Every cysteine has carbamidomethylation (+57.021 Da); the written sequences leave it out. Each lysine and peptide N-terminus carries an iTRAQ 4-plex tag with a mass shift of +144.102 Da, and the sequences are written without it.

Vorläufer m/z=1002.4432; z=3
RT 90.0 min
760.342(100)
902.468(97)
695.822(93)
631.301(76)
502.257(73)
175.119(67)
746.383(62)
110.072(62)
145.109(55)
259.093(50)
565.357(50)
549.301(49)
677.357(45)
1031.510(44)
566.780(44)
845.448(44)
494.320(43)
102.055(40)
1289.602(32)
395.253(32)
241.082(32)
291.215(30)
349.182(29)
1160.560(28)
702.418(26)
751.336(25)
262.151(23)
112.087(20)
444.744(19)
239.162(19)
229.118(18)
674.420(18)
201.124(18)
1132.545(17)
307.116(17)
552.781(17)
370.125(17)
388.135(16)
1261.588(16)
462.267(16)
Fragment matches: y1 at 175.12; y2 at 262.15; y3 at 349.18; y4 at 462.27; y5 at 549.30; y7 at 677.36; b2 at 395.25; b3 at 494.32; b4 at 565.36; b5 at 702.42; b7++ at 444.74; b8++ at 502.26; b9 at 1132.55; b9++ at 566.78; b10 at 1261.59; b10++ at 631.30; b11++ at 695.82; b12++ at 760.34; y8-H3PO4 at 746.38; y9-H3PO4 at 845.45; y10-H3PO4 at 902.47; y11-H3PO4 at 1031.51; y12-H3PO4 at 1160.56; y13-H3PO4 at 1289.60; b12-H2O++ at 751.34; a5 at 674.42; internal SL at 201.12; internal EV at 229.12; internal EE-H2O at 241.08; internal EE at 259.09; internal EEE-H2O at 370.13; internal EEE at 388.14; E immonium at 102.06; H immonium at 110.07; R-NH3 immonium at 112.09; whole tag at 145.11
Best candidate: LHVAHGEDEEEEVEEEGVS[+79.9663]GASLSSR
Confidence: 90%
Also possible: LHVAHGEDEEEEVEEEGVSGAS[+79.9663]LSSR - 5%
Same sequence; the site is what is uncertain.
Formula: C117[13C]3H190N34[15N]O53P | Calculated mass: 3004.3057 Da | Matched intensity: 95% | Protein: Pericentriolar material 1 protein (Pcm1, Q9R0L6) | Protein's organism: Mus musculus | Stretches of unproven order: L1-H2, G6-E7, V13-S19, G20-A21

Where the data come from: Material from Mus musculus was analysed. The sample: material: primary astrocytes; extract: singly phosphorylated peptides; fraction: 2. Digestion enzyme: trypsin. Instrument used: Q Exactive.